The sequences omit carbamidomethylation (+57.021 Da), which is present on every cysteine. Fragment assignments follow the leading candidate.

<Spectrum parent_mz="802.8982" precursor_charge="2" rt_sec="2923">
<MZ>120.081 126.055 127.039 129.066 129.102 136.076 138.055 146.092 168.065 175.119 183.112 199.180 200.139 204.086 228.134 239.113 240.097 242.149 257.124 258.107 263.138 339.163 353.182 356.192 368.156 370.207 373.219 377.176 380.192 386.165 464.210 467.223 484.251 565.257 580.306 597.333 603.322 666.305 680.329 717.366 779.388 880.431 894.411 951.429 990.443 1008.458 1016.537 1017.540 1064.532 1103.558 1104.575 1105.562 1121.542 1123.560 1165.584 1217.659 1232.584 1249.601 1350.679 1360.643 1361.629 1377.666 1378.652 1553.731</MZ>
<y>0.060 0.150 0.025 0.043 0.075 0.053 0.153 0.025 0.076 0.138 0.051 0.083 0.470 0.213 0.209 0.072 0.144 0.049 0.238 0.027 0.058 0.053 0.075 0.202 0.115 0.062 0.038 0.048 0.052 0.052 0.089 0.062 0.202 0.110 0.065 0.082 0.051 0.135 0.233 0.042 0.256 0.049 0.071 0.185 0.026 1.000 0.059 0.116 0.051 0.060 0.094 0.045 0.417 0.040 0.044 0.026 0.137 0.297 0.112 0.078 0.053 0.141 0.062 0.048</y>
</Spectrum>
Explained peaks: y1 (175.119), y3 (377.176), y4 (464.210), y5 (565.257), y6 (666.305), y7 (779.388), y8 (894.411), y9 (951.429), y10 (1008.458), y11 (1121.542), y12 (1249.601), y13 (1377.666), b2 (228.134), b3 (356.192), b4 (484.251), b5 (597.333), y10-18 (990.443), y12-17 (1232.584), y13-17 (1360.643), y13-18^2 (680.329), b3-17 (339.163), b4-17 (467.223), b5-17 (580.306), a2 (200.139), internal-IQ (242.149), internal-QQ (257.124), internal-IQQ (370.207)
Assignment: NIQQLGGDLTTSSDR
Confidence: very strong
Chemical formula: C64H109N21O27; Monoisotopic mass: 1603.7802 Da; Mass error: +1.0 ppm; Matched intensity: 66%; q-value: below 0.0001; Source protein: Cytochrome b-c1 complex subunit 2, mitochondrial (100124277, A0A7M6UFT2)

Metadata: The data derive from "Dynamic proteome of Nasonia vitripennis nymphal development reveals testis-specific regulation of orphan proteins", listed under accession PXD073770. Species of origin: Nasonia vitripennis. The peptides result from digestion with trypsin. Measurements were performed with Q Exactive HF as the instrument.